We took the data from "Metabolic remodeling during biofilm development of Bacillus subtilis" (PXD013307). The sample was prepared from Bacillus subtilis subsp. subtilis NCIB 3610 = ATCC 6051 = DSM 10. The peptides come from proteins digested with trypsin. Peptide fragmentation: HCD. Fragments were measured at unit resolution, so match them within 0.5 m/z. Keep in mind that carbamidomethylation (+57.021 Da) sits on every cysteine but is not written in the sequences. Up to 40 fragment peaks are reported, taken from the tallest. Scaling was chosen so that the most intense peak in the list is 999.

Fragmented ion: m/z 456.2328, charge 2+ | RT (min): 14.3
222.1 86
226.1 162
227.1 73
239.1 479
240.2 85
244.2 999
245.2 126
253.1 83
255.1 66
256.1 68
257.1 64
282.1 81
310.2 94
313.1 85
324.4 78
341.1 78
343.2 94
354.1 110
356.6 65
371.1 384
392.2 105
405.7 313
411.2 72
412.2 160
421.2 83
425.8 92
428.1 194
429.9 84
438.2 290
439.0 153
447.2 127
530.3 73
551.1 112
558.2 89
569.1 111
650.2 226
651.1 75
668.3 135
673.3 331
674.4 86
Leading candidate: THN[Deamidated]QSVPK
Probability correct: 0.98
Not ruled out: nothing close
Molecular formula: C38H62N12O14
Monoisotopic mass: 910.4508 Da
Order not shown by the fragments: Q4-S5, P7-K8
Peak assignments:
y_2-H2O: 226.1
b_2: 239.1
y_2: 244.2
y_3: 343.2
b_3: 354.1
y_7++: 405.7
y_4-H2O: 412.2
p-H2O++: 447.2
y_5: 558.2
b_5: 569.1
b_6: 668.3
y_6: 673.3
y_6 M+1: 674.4